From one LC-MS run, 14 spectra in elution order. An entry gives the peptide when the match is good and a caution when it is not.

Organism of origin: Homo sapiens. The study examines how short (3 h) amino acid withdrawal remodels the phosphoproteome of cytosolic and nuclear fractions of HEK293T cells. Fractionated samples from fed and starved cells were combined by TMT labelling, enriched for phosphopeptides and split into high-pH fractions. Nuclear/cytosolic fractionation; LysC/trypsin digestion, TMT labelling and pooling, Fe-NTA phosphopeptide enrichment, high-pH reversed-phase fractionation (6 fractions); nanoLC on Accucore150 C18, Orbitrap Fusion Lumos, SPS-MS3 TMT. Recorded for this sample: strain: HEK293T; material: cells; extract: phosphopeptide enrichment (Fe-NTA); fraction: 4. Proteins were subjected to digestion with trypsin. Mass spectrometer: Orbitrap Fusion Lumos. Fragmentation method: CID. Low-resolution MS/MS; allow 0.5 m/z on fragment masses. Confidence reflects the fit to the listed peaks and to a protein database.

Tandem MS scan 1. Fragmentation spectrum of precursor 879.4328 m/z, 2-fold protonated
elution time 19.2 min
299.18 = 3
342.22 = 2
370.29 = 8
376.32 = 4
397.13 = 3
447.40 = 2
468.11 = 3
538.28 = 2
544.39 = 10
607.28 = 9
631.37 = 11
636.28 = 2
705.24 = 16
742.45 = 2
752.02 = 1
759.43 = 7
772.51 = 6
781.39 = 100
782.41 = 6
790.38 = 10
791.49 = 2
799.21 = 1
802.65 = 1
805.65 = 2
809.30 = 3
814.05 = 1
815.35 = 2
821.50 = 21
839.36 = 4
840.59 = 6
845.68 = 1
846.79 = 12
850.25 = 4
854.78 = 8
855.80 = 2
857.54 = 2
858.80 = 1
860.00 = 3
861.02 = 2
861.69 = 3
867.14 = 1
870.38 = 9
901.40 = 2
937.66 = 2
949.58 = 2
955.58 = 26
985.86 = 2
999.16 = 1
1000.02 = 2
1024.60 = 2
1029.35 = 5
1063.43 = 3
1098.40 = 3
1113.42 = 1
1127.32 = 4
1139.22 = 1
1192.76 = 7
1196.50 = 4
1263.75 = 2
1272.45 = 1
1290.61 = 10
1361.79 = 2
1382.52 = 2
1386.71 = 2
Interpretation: (+229.16)-S(+79.97)APAS(+79.97)PVQSPAK(+229.16)
Confidence: 99%
Precursor mass error: -3.2 ppm
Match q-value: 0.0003
Residues whose order the peaks leave open: P3-A4, P6-V7, P10-A11
Annotated peaks:
- 370.29: b2-H3PO4
- 376.32: y1
- 397.13: b1
- 468.11: b2
- 538.28: b4-H3PO4
- 544.39: y3
- 631.37: y4
- 636.28: b4
- 705.24: b5-H3PO4
- 759.43: y5
- 840.59: y6-H2O
- 870.38: precursor-H2O^2
- 901.40: b7-H3PO4
- 955.58: y7
- 1024.60: y8-H3PO4
- 1029.35: b8-H3PO4
- 1127.32: b8
- 1192.76: y10-H3PO4
- 1196.50: b9-H2O
- 1263.75: y11-H3PO4
- 1290.61: y10
- 1361.79: y11

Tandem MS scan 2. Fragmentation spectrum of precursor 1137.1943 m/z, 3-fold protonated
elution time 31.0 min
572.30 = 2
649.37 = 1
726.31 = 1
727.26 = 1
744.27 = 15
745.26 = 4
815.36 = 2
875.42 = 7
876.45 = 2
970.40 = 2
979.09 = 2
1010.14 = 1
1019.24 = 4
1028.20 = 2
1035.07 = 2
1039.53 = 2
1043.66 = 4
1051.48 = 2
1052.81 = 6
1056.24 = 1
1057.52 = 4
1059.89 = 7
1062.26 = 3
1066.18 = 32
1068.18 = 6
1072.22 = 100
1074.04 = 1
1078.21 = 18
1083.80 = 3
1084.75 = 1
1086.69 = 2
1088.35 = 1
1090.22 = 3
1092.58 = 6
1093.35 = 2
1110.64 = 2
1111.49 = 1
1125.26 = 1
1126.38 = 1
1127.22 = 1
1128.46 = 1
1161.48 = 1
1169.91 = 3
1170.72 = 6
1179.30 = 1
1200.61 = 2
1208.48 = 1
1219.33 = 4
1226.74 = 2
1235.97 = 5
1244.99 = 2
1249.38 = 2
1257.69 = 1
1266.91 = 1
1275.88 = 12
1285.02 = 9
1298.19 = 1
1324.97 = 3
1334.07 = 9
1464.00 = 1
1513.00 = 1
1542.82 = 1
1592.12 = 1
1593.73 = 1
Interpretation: (+229.16)-RGEGDAPFSEPGTTS(+79.97)TQRPSS(+79.97)PETATK(+229.16)
Confidence: 20%
Alternative assignments: (+229.16)-RGEGDAPFSEPGTTST(+79.97)QRPSS(+79.97)PETATK(+229.16) (confidence 20%); (+229.16)-RGEGDAPFSEPGTTSTQRPS(+79.97)S(+79.97)PETATK(+229.16) (confidence 20%); (+229.16)-RGEGDAPFSEPGT(+79.97)TSTQRPSS(+79.97)PETATK(+229.16) (confidence 10%)
Same sequence; the site is what is uncertain.
Annotated peaks for the first candidate:
- 744.27: b5
- 745.26: b5 M+1
- 875.42: y6
- 876.45: y6 M+1
- 970.40: y16-H3PO4^2
- 1019.24: y17-H3PO4^2
- 1043.66: b18-H3PO4^2
- 1068.18: y17^2
- 1219.33: b21-H3PO4^2
- 1226.74: y9
- 1275.88: b10
- 1285.02: y22-H3PO4^2 or y10-H3PO4
- 1334.07: y22^2

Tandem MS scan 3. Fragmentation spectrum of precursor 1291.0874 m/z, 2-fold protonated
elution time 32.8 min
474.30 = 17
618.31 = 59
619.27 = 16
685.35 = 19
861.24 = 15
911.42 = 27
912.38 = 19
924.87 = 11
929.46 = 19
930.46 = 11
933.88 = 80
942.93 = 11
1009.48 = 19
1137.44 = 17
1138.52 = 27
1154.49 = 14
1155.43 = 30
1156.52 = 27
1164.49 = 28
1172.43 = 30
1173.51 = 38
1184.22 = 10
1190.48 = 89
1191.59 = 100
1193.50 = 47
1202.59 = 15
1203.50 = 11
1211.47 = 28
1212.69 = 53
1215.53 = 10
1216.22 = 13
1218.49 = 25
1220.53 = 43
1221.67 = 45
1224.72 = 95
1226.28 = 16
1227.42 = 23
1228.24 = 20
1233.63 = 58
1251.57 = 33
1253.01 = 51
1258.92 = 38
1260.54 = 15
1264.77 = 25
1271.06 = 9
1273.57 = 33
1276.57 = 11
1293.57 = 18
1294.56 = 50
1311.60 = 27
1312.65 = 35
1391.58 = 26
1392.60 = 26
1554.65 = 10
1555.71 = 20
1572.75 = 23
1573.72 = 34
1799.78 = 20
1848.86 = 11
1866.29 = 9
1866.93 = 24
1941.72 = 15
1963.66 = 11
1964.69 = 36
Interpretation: (+229.16)-SWDSSSPVDRPEPEAAS(+79.97)PTTR
Confidence: 75%
Annotated peaks:
- 474.30: y4
- 618.31: b3
- 619.27: b3 M+1
- 685.35: y7-H3PO4
- 861.24: b6-H2O
- 911.42: y9-H3PO4
- 1009.48: y9
- 1137.44: y11-H3PO4
- 1138.52: y10
- 1155.43: b20-H3PO4^2
- 1172.43: b9-H2O
- 1190.48: b9
- 1218.49: y11-NH3
- 1293.57: y12-H3PO4
- 1391.58: y12
- 1392.60: y12 M+1
- 1554.65: b12-H2O
- 1555.71: b12-NH3
- 1572.75: b12
- 1963.66: y18

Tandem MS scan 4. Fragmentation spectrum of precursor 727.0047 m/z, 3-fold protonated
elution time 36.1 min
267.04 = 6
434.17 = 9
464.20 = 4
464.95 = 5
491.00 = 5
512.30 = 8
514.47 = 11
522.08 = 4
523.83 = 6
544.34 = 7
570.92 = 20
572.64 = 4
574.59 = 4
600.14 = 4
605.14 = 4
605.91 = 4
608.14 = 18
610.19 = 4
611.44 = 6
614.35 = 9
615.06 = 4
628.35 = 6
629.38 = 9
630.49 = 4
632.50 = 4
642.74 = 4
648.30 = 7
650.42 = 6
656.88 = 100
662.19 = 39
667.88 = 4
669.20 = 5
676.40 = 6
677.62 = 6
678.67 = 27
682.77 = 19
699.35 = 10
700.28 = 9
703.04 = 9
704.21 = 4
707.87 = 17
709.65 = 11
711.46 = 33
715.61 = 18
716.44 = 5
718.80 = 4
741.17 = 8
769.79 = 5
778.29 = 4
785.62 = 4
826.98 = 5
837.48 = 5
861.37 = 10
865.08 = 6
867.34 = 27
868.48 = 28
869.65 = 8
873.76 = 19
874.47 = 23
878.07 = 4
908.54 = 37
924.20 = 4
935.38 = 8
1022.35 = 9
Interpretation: (+229.16)-AVPMAPAPAS(+79.97)PGSSNDSSAR
Confidence: 35%
Alternative assignments: (+229.16)-AVPMAPAPASPGSSNDS(+79.97)SAR (confidence 25%); (+229.16)-AVPMAPAPASPGSSNDSS(+79.97)AR (confidence 15%); (+229.16)-AVPMAPAPASPGSS(+79.97)NDSSAR (confidence 10%)
Same sequence; the site is what is uncertain.
Annotated peaks for the first candidate:
- 523.83: y11-H3PO4^2
- 608.14: y12^2 or y13-H3PO4^2
- 628.35: b4
- 650.42: b11^2
- 656.88: y13^2
- 678.67: b12^2
- 699.35: b5
- 741.17: y15^2
- 867.34: b7

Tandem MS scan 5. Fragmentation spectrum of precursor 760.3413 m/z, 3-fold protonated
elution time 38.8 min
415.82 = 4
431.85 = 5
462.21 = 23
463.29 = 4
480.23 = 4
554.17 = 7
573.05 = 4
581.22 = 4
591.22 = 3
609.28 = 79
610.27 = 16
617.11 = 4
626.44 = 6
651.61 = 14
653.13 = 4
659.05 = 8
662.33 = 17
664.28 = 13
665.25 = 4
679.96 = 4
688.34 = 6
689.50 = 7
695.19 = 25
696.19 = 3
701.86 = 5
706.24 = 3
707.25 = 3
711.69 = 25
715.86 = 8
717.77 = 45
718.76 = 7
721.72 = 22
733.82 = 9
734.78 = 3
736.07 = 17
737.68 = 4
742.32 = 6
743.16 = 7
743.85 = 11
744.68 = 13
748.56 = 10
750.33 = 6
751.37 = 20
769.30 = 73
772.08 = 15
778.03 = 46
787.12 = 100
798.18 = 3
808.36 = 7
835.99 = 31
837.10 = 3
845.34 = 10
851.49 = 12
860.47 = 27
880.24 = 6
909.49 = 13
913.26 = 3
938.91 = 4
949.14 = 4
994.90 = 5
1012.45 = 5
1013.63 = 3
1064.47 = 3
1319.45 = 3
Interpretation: (+229.16)-YSEPRPWSS(+79.97)TDSDSSLR
Confidence: 80%
Alternative assignments: (+229.16)-YSEPRPWS(+79.97)STDSDSSLR (confidence 15%)
Same sequence; the site is what is uncertain.
Annotated peaks for the first candidate:
- 462.21: y4
- 463.29: y4 M+1
- 480.23: b2
- 581.22: a3
- 591.22: b3-H2O
- 609.28: b3
- 610.27: b3 M+1
- 651.61: b9-H3PO4^2 or y11-H2O^2
- 664.28: y6
- 665.25: y6 M+1
- 688.34: b4-H2O
- 701.86: b10-H3PO4^2
- 706.24: b4
- 787.12: y13^2 or y14-H3PO4^2
- 808.36: b11^2
- 835.99: y14^2
- 845.34: b5-NH3
- 851.49: y15-H3PO4^2
- 860.47: b13-H3PO4^2
- 880.24: y8
- 909.49: b13^2
- 1319.45: y12-H3PO4

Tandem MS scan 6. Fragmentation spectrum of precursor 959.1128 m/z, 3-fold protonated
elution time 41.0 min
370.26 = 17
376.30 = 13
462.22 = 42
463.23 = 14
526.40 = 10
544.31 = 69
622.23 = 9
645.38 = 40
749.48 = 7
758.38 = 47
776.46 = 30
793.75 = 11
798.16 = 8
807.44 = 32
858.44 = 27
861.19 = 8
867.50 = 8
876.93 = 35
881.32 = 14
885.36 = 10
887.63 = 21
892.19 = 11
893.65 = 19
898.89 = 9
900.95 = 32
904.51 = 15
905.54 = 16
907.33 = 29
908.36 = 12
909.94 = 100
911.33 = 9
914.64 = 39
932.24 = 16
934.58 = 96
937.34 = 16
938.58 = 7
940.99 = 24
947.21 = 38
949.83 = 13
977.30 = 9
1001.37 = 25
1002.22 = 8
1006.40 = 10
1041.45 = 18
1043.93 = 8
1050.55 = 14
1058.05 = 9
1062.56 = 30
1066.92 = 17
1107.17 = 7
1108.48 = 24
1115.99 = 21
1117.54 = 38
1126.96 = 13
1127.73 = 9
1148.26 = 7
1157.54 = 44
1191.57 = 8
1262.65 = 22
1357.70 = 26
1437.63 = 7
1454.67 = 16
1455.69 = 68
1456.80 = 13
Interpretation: (+229.16)-RAS(+79.97)WASENGETDAEGTQMTPAK(+229.16)
Confidence: 75%
Alternative assignments: (+229.16)-RASWASENGET(+79.97)DAEGTQMTPAK(+229.16) (confidence 15%); (+229.16)-RASWAS(+79.97)ENGETDAEGTQMTPAK(+229.16) (confidence 10%)
Same sequence; the site is what is uncertain.
Annotated peaks for the first candidate:
- 376.30: y1
- 526.40: b3-H3PO4 or y3-H2O
- 544.31: y3
- 645.38: y4
- 758.38: b12-H3PO4^2 or y5-H2O
- 776.46: y5
- 807.44: b12^2
- 858.44: b14-H3PO4^2
- 881.32: b5
- 904.51: y6
- 907.33: b14^2
- 937.34: b16-H3PO4^2
- 1001.37: b17-H3PO4^2
- 1041.45: b17-H2O^2
- 1050.55: b17^2
- 1062.56: y8
- 1066.92: b18-H3PO4^2
- 1107.17: b18-H2O^2
- 1115.99: b18^2
- 1117.54: b19-H3PO4^2
- 1126.96: y19^2
- 1157.54: b19-H2O^2
- 1191.57: y9
- 1262.65: y10

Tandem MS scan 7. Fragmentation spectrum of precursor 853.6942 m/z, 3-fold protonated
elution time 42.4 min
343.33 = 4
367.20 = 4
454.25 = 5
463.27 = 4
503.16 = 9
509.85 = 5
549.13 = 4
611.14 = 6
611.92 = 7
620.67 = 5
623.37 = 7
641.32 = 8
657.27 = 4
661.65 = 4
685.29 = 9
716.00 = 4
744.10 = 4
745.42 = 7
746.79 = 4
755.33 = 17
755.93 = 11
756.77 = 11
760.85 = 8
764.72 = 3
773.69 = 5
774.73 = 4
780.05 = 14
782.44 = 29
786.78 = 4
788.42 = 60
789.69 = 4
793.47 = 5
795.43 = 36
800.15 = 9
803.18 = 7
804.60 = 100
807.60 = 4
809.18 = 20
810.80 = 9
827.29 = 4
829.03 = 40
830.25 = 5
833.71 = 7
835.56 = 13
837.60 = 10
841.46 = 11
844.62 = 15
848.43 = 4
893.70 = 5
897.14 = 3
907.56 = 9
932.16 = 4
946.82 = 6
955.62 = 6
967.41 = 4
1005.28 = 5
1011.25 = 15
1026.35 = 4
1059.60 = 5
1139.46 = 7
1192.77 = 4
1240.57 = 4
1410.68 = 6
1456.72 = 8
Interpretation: (+229.16)-TPEQYYQTFS(+79.97)PSSSHS(+79.97)PAR
Confidence: 80%
Alternative assignments: (+229.16)-TPEQYYQTFS(+79.97)PSSS(+79.97)HSPAR (confidence 10%); (+229.16)-TPEQYYQTFS(+79.97)PSS(+79.97)SHSPAR (confidence 5%)
Same sequence; the site is what is uncertain.
Annotated peaks for the first candidate:
- 454.25: y9-H3PO4^2
- 503.16: y9^2
- 549.13: y5-H3PO4
- 611.14: y11-H3PO4^2
- 661.65: y12-H3PO4^2
- 685.29: b4
- 803.18: y7-H2O
- 848.43: b5
- 1005.28: y9
- 1011.25: b6
- 1139.46: b7
- 1240.57: b8
- 1456.72: b10-H3PO4

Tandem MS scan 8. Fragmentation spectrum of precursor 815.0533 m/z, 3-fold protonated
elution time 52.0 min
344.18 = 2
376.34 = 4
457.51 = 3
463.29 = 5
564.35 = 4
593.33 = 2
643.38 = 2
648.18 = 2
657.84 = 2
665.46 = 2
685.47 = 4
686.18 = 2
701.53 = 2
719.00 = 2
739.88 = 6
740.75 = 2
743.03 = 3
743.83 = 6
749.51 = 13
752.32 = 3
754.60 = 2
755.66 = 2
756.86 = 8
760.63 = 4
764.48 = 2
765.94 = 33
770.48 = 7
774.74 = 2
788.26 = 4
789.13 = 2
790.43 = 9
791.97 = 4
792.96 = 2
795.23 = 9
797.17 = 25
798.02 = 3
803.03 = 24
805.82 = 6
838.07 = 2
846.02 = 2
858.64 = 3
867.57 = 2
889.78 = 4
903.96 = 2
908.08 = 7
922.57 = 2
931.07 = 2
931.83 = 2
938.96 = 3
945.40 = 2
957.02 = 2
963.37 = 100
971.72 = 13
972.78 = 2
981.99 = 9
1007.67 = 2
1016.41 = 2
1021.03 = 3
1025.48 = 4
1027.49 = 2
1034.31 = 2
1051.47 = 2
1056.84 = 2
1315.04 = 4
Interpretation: (+229.16)-TYVDLTNEET(+79.97)TDSTTSK(+229.16)
Confidence: 45%
Alternative assignments: (+229.16)-TYVDLTNEETT(+79.97)DSTTSK(+229.16) (confidence 40%)
Same sequence; the site is what is uncertain.
Annotated peaks for the first candidate:
- 376.34: y1
- 463.29: y2
- 564.35: y3
- 593.33: b3
- 665.46: y4
- 739.88: b11-H3PO4^2
- 797.17: b12-H3PO4^2
- 803.03: y12-H2O^2
- 889.78: b13^2
- 981.99: b15-H2O^2
- 1025.48: b16-H2O^2

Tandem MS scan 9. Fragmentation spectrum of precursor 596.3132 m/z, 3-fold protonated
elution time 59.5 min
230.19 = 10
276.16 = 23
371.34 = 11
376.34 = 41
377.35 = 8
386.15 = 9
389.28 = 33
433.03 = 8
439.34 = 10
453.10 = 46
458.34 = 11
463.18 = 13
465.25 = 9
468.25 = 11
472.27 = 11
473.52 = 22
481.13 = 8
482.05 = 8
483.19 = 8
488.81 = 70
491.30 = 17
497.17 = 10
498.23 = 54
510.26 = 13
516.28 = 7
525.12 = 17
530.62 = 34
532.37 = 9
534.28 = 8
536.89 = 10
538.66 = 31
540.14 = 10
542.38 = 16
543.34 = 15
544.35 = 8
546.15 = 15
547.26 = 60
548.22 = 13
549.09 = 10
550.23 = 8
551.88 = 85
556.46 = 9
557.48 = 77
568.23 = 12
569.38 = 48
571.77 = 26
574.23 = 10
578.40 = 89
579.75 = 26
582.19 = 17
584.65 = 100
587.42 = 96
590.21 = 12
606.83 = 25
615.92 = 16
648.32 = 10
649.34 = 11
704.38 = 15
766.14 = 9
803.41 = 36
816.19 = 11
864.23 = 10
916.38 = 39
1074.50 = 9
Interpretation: (+229.16)-IDVPPTANT(+79.97)PTPVR
Confidence: 50%
Alternative assignments: (+229.16)-IDVPPT(+79.97)ANTPTPVR (confidence 45%)
Same sequence; the site is what is uncertain.
Annotated peaks for the first candidate:
- 371.34: y3
- 433.03: y7^2
- 458.34: b2
- 468.25: y8^2
- 472.27: y4
- 557.48: b3
- 569.38: y5
- 615.92: y11^2
- 649.34: b10-H2O^2
- 864.23: y7

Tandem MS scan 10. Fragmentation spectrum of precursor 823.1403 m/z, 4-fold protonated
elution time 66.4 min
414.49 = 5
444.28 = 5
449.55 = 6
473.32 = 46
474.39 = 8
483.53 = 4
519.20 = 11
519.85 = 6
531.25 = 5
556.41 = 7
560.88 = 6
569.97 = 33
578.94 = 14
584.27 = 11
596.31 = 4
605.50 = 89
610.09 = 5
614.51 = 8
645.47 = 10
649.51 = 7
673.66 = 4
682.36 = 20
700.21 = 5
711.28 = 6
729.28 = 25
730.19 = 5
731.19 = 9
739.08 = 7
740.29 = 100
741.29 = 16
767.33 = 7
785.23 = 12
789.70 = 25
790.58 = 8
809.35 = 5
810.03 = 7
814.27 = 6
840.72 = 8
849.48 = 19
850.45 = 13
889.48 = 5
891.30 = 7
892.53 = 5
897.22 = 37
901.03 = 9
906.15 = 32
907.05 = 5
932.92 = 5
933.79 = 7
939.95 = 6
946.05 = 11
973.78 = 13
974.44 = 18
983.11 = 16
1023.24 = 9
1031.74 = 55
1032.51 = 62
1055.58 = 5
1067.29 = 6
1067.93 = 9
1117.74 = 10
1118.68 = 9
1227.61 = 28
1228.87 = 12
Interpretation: (+229.16)-TLSPTPASATAPTSQGIPTS(+79.97)DEEST(+79.97)PK(+229.16)
Confidence: 50%
Alternative assignments: (+229.16)-TLSPTPASATAPTSQGIPT(+79.97)SDEEST(+79.97)PK(+229.16) (confidence 20%); (+229.16)-TLSPTPASATAPTSQGIPTS(+79.97)DEES(+79.97)TPK(+229.16) (confidence 10%); (+229.16)-TLSPTPASATAPTSQGIPTSDEES(+79.97)T(+79.97)PK(+229.16) (confidence 5%)
Same sequence; the site is what is uncertain.
Annotated peaks for the first candidate:
- 444.28: b2
- 473.32: y2
- 474.39: y2 M+1
- 531.25: b3
- 556.41: y3-H3PO4
- 578.94: b10^2
- 614.51: b11^2
- 711.28: b5-H2O
- 729.28: b5
- 730.19: b5 M+1
- 740.29: y10^2
- 849.48: b16^2
- 889.48: y13^2
- 897.22: b17-H2O^2 or b7
- 906.15: b17^2
- 932.92: y14^2
- 974.44: y15-H2O^2
- 983.11: y16-H3PO4^2 or y15^2
- 1031.74: y16^2
- 1055.58: b9
- 1067.93: y17^2
- 1117.74: y18^2
- 1227.61: b11

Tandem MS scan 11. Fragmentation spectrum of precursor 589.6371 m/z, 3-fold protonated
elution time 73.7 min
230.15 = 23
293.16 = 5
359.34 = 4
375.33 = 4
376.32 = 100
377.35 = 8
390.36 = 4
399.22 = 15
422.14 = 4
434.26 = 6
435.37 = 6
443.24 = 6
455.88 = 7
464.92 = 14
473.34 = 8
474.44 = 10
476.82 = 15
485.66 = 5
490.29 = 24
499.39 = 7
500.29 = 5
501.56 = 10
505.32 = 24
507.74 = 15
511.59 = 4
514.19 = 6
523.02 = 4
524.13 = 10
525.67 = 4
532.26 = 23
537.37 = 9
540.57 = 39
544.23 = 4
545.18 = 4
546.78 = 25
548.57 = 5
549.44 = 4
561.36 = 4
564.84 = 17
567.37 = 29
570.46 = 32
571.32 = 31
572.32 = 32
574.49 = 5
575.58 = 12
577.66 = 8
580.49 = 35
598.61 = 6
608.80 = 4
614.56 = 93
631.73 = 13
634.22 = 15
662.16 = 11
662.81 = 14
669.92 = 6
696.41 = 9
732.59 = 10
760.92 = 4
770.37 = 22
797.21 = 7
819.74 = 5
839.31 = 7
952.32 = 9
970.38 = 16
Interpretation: (+229.16)-Y(+79.97)TPVSIYEEK(+229.16)
Confidence: 90%
Alternative assignments: (+229.16)-YT(+79.97)PVSIYEEK(+229.16) (confidence 10%)
Same sequence; the site is what is uncertain.
Precursor mass error: -2.9 ppm
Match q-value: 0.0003
Residues whose order the peaks leave open: T2-V4
Annotated peaks for the first candidate:
- 359.34: y1-NH3
- 376.32: y1
- 377.35: y1 M+1
- 399.22: y4^2
- 455.88: y5^2
- 473.34: b1
- 476.82: b6-H2O^2
- 490.29: y6-H2O^2
- 499.39: y6^2
- 505.32: y2
- 567.37: b7^2
- 631.73: b8^2
- 634.22: y3
- 696.41: b9^2
- 770.37: b4
- 970.38: b6

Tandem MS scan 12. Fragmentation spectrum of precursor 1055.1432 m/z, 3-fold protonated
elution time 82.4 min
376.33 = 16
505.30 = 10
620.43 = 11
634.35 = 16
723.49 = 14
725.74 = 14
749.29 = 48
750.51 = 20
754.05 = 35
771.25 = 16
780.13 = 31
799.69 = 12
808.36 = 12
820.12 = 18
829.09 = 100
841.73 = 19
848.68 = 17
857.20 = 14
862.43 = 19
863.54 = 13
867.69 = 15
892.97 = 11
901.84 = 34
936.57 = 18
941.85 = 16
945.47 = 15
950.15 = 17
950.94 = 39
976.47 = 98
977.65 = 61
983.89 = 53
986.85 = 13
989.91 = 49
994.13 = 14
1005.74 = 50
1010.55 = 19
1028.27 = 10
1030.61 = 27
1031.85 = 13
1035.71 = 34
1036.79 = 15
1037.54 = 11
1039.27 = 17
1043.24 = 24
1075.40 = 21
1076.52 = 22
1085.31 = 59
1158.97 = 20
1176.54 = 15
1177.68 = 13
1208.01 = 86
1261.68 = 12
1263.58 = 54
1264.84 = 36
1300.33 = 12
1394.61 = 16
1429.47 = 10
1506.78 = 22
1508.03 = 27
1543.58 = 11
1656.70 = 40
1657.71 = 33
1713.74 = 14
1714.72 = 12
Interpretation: (+229.16)-MEMQDLTS(+79.97)PHSRLSGSSES(+79.97)PSGPK(+229.16)
Confidence: 40%
Alternative assignments: (+229.16)-MEMQDLTSPHSRLSGSSES(+79.97)PS(+79.97)GPK(+229.16) (confidence 10%); (+229.16)-MEMQDLTS(+79.97)PHS(+79.97)RLSGSSESPSGPK(+229.16) (confidence 5%); (+229.16)-MEMQDLTSPHSRLSGSS(+79.97)ES(+79.97)PSGPK(+229.16) (confidence 5%)
Same sequence; the site is what is uncertain.
Annotated peaks for the first candidate:
- 376.33: y1
- 749.29: b4
- 799.69: y13^2
- 848.68: y21^3
- 941.85: b15-H3PO4^2
- 1010.55: y7
- 1158.97: y20-H3PO4^2
- 1176.54: b19-H3PO4^2
- 1208.01: y20^2
- 1394.61: b23^2

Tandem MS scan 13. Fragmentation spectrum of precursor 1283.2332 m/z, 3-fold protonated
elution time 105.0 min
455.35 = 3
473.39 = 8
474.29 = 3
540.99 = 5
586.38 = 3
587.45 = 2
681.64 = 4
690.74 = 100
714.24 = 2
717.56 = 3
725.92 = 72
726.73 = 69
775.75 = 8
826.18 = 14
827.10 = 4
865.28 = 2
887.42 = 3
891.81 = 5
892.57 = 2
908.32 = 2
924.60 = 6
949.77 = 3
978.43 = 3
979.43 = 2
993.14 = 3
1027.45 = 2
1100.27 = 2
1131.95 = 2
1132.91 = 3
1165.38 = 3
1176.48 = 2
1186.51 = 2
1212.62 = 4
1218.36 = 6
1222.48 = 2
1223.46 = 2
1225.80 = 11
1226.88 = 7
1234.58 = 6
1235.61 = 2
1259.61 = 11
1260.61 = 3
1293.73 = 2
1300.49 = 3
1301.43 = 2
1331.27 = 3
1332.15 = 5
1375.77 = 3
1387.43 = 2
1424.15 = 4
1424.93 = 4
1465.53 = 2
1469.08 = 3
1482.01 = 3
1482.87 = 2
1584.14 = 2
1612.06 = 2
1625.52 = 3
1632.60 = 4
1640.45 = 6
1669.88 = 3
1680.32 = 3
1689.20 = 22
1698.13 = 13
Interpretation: (+42.01)-ALEVGDMEDGQLSDS(+79.97)DS(+79.97)DMTVAPSDRPLQLPK(+229.16)
Confidence: 50%
Alternative assignments: (+42.01)-ALEVGDMEDGQLS(+79.97)DSDS(+79.97)DMTVAPSDRPLQLPK(+229.16) (confidence 25%); (+42.01)-ALEVGDMEDGQLS(+79.97)DS(+79.97)DSDMTVAPSDRPLQLPK(+229.16) (confidence 20%)
Same sequence; the site is what is uncertain.
Annotated peaks for the first candidate:
- 473.39: y2
- 474.29: y2 M+1
- 540.99: y7^2
- 586.38: y3
- 690.74: y10^2
- 725.92: y11^2
- 775.75: y12^2
- 826.18: y13^2
- 887.42: b8
- 924.60: y6
- 1225.80: y20-H3PO4^2 or b22-H2O^2
- 1234.58: b23-H3PO4^2
- 1300.49: b12
- 1301.43: b12 M+1
- 1331.27: y21^2
- 1689.20: y28-NH3^2
- 1698.13: y29-H3PO4^2

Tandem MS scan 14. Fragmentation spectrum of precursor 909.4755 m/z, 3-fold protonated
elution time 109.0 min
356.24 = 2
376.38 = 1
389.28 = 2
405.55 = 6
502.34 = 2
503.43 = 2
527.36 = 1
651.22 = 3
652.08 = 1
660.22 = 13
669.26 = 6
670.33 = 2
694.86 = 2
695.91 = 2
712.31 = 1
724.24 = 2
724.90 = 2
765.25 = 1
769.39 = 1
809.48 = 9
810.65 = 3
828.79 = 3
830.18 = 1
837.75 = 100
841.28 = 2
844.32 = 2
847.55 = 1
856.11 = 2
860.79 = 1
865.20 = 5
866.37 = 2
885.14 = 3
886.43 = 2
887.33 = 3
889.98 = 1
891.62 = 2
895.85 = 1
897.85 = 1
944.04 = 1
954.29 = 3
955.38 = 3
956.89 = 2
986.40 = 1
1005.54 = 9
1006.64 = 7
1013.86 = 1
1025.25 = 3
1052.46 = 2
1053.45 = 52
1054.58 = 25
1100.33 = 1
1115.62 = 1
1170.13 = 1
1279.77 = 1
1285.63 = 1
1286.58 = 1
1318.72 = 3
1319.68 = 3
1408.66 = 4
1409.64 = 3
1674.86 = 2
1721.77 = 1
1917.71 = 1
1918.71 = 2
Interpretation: (+229.16)-TTS(+79.97)LELVPEEPSEPVPPLIVDR
Confidence: 60%
Alternative assignments: (+229.16)-TT(+79.97)SLELVPEEPSEPVPPLIVDR (confidence 25%); (+229.16)-T(+79.97)TSLELVPEEPSEPVPPLIVDR (confidence 10%)
Same sequence; the site is what is uncertain.
Annotated peaks for the first candidate:
- 405.55: y7^2
- 660.22: y12^2
- 809.48: y7
- 810.65: y7 M+1
- 837.75: y15^2
- 887.33: y16^2
- 954.29: b6
- 955.38: b7-H3PO4
- 1005.54: y9
- 1006.64: y9 M+1
- 1052.46: b8-H3PO4
- 1053.45: b7
- 1054.58: b7 M+1
- 1318.72: y12
- 1408.66: b10
- 1409.64: b10 M+1
- 1721.77: b13